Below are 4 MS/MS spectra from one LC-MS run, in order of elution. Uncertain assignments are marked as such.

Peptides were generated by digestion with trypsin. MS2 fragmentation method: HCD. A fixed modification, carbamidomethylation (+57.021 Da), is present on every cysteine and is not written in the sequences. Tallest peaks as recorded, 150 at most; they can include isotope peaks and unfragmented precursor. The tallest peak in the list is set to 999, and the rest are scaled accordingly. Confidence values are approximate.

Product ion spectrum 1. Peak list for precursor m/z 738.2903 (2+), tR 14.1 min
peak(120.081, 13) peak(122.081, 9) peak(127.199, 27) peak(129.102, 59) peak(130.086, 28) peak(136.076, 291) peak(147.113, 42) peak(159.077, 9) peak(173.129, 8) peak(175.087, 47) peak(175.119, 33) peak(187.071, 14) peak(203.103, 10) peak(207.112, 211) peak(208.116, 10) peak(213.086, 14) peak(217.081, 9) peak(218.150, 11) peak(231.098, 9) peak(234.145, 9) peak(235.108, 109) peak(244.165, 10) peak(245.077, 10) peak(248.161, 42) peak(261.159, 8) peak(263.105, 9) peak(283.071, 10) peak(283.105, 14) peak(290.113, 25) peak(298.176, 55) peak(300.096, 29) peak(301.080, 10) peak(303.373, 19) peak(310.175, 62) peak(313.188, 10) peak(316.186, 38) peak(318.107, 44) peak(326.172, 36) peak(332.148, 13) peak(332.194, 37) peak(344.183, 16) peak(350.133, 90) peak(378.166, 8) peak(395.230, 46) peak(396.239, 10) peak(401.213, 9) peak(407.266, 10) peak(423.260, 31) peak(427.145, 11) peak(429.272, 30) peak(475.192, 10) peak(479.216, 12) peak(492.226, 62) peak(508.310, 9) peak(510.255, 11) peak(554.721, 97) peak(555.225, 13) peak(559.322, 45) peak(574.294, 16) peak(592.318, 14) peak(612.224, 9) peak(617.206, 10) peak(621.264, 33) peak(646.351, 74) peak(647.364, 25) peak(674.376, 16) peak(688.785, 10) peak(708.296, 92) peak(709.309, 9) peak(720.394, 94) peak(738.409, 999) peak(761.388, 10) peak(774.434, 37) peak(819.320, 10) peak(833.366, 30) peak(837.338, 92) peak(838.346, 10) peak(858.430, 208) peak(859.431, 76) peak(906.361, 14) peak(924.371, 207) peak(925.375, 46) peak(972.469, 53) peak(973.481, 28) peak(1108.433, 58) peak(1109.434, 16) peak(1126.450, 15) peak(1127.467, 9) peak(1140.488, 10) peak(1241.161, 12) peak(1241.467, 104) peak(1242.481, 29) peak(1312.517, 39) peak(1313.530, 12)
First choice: YADW(ox)SESECNAK
Confidence: 90%
Could also be: none in contention
Mass error: -0.7 ppm
Measured neutral mass: 1474.566 Da
Identified fragments:
129.102,y1-H2O
130.086,y1-NH3
136.076,imm(Y)
147.113,y1
159.077,int. AD-CO
187.071,int. AD
207.112,a2
208.116,a2 isotope
217.081,int. SE
218.150,y2
235.108,b2
290.113,int. W(ox)S
318.107,int. DW(ox)
332.194,y3
350.133,b3
475.192,y4-NH3
492.226,y4
554.721,y9-H2O 2+
555.225,y9-H2O 2+ isotope
612.224,y10-H2O 2+
621.264,y5
708.296,y6
819.320,y7-H2O
837.338,y7
838.346,y7 isotope
906.361,y8-H2O
924.371,y8
925.375,y8 isotope
1108.433,y9-H2O
1109.434,y9-H2O isotope
1126.450,y9
1241.467,y10
1242.481,y10 isotope
1312.517,y11
1313.530,y11 isotope

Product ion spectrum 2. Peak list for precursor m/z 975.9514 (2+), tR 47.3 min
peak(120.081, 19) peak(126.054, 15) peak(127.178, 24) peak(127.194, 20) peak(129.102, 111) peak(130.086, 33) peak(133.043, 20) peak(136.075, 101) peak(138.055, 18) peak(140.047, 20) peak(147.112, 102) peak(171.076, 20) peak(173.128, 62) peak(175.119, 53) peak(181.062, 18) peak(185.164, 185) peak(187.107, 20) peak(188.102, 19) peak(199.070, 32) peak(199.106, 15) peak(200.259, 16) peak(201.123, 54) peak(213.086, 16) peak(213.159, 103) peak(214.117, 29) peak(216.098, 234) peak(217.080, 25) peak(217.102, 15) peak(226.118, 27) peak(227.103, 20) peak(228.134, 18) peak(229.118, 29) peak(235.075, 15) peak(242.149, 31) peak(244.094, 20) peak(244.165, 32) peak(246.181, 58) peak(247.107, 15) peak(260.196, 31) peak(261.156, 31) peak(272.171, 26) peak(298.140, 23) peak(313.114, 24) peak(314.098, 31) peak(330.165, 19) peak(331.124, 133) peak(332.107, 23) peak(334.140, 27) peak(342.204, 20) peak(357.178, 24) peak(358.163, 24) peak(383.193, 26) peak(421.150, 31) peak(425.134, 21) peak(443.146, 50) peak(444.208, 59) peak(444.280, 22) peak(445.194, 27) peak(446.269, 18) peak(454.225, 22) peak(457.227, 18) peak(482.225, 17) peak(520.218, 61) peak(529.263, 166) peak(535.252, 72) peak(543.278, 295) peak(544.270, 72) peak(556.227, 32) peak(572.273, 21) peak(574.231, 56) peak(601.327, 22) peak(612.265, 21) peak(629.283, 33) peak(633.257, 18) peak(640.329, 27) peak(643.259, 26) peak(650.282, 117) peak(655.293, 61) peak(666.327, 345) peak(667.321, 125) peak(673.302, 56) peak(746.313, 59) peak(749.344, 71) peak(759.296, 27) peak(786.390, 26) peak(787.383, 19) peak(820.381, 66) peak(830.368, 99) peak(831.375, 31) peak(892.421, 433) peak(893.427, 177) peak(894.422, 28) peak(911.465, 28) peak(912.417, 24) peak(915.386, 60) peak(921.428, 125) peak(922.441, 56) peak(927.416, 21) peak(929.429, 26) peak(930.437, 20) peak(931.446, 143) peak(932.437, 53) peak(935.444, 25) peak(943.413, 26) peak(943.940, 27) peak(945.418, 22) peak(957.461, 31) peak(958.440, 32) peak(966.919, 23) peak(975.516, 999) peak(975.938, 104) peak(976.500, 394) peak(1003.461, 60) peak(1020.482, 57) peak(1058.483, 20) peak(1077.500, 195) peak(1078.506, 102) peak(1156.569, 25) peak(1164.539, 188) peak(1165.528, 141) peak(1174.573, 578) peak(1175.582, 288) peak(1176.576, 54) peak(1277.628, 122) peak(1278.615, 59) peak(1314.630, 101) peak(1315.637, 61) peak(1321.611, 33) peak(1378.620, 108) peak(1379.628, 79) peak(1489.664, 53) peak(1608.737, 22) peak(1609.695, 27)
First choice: NTDLQGM(ox)PGVTAVDCDLK selected as M+1
Confidence: 99%
Could also be: none in contention
Measured neutral mass: 1949.888 Da (M+1 peak)
Identified fragments:
129.102,y1-H2O
130.086,y1-NH3
133.043,imm(C(cam))
147.112,y1
188.102,a2
199.070,b2-NH3
216.098,b2
217.102,b2 isotope
260.196,y2
313.114,b3-H2O
314.098,b3-NH3
330.165,int. TDL
331.124,b3
357.178,int. DLQ
444.208,b4
535.252,y4
544.270,a5
572.273,b5
612.265,b6-NH3
629.283,b6
633.257,y5-NH3
650.282,y5
749.344,y6
759.296,b7-NH3
820.381,y7
921.428,y8
1003.461,y9-NH3
1156.569,y11-H2O
1174.573,y11
1175.582,y11 isotope
1176.576,y11 2nd isotope
1314.630,y13-CH4SO
1315.637,y13-CH4SO isotope
1321.611,y12
1378.620,y13
1379.628,y13 isotope
1489.664,y14-NH3

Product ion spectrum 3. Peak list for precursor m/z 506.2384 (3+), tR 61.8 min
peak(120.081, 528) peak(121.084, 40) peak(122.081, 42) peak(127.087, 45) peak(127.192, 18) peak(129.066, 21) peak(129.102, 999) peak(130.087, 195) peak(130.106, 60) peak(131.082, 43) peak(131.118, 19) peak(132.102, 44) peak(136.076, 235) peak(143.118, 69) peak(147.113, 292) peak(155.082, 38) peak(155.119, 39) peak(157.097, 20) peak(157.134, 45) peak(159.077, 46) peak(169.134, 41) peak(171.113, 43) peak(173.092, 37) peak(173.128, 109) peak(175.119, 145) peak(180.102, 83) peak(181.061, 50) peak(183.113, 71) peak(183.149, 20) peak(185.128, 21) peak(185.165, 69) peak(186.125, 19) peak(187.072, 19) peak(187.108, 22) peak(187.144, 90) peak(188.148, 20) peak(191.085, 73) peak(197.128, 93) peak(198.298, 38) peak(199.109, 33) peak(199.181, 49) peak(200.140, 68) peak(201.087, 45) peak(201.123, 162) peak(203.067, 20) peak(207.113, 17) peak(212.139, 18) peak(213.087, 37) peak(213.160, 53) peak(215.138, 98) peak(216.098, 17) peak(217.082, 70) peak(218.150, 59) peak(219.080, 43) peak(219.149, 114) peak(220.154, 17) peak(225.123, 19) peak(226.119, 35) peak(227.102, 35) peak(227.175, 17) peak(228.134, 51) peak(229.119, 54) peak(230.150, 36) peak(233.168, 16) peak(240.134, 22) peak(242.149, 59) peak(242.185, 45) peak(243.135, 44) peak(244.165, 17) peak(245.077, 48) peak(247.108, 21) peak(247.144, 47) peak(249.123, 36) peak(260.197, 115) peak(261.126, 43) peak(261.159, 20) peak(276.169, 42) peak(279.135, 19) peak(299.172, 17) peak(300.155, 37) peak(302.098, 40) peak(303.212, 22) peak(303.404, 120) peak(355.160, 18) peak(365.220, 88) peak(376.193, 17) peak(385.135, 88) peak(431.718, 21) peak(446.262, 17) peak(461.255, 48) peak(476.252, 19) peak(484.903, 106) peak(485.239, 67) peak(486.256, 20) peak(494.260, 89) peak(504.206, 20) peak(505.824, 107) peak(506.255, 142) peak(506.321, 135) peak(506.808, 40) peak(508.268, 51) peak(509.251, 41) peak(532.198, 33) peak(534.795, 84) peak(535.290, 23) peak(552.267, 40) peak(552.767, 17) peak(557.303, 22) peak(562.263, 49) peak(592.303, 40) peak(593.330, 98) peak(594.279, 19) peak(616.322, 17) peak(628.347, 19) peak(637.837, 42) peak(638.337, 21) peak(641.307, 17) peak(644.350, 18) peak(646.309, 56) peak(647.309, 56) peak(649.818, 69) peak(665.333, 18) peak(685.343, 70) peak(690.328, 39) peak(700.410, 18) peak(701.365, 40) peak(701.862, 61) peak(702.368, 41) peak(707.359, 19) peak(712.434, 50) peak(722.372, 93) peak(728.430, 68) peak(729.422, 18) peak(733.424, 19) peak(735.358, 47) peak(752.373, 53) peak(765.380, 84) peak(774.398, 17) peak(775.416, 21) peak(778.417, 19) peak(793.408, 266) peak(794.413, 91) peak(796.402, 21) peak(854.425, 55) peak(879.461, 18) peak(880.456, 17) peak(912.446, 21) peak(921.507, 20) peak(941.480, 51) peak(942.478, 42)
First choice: M(ox)ADDFKGE(me)VEFAK
Confidence: 70%
Could also be: none of these - 30%
Measured neutral mass: 1515.693 Da
Identified fragments:
120.081,imm(F)
121.084,imm(F) isotope
129.102,y1-H2O
130.087,y1-NH3
130.106,y1-H2O isotope
147.113,y1
155.082,b2-CH4SO
183.113,y3 2+
191.085,a2
200.140,y2-H2O
201.123,y2-NH3
218.150,y2
219.080,b2
300.155,int. GE(me)V
302.098,int. ADD
365.220,y3
385.135,b4-CH4SO
461.255,y8 2+
476.252,y4-H2O
484.903,parent-CH4SO 3+
485.239,parent-CH4SO 3+ isotope
494.260,y4
534.795,y9 2+
592.303,y10 2+
593.330,y5
641.307,y11-NH3 2+
649.818,y11 2+
793.408,y7
794.413,y7 isotope
921.507,y8

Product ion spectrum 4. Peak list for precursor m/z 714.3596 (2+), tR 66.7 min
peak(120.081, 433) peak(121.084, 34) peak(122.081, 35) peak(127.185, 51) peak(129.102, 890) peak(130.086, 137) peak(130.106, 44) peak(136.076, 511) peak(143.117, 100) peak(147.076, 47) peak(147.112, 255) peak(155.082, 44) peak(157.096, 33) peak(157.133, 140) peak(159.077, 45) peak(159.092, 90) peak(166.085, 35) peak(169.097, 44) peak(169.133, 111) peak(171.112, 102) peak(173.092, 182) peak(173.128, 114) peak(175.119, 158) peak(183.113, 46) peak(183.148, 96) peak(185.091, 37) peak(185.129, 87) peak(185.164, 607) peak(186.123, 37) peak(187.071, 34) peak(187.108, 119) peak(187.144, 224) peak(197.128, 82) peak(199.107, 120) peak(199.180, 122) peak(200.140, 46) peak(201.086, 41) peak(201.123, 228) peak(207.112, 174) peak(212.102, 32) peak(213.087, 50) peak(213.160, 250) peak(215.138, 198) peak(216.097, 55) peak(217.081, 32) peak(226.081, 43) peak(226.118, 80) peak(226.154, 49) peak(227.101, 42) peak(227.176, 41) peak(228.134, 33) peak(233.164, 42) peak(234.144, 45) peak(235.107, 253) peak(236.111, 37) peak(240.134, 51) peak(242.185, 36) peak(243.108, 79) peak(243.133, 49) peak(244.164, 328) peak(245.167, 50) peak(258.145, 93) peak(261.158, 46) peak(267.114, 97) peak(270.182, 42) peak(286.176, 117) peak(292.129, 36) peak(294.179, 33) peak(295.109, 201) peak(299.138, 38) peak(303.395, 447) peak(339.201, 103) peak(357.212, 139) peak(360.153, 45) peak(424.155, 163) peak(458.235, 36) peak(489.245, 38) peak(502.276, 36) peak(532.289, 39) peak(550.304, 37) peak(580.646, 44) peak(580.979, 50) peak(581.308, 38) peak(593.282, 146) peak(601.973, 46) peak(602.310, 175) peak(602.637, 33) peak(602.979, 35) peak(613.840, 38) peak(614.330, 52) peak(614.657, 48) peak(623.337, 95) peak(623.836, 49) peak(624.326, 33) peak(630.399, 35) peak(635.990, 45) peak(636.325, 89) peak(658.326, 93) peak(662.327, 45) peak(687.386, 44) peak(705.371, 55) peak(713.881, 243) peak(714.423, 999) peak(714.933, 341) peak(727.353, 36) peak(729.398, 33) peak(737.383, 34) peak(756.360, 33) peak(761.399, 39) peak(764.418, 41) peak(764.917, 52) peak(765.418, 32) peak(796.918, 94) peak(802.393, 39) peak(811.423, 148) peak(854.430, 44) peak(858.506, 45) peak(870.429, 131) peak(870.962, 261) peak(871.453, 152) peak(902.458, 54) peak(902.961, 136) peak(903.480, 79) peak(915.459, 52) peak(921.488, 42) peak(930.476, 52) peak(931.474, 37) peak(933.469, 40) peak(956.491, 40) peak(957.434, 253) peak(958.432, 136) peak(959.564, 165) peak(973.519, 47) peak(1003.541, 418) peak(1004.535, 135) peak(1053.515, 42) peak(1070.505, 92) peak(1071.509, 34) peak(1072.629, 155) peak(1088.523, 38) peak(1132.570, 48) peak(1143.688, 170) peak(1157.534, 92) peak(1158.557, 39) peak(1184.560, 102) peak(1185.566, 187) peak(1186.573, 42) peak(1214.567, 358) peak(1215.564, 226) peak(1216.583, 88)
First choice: VIGSLSNFDEFAK selected as M+1
Confidence: 30%
Could also be: VLGSLSNFDEFAK selected as M+1 - 30%; none of these - 40%
The sequence fits with Ile and with Leu.
Measured neutral mass: 1426.705 Da (M+1 peak)
Identified fragments, assuming the first:
120.081,imm(F)
121.084,imm(F) isotope
129.102,y1-H2O
130.086,y1-NH3
130.106,y1-H2O isotope
147.112,y1
185.164,a2
200.140,y2-H2O
201.123,y2-NH3
213.160,b2
240.134,int. IGS-H2O
242.185,a3
258.145,int. IGS
270.182,b3
339.201,b4-H2O
357.212,b4
756.360,y6
915.459,b9-H2O
933.469,b9
957.434,y8
958.432,y8 isotope
1070.505,y9
1071.509,y9 isotope
1157.534,y10
1214.567,y11
1215.564,y11 isotope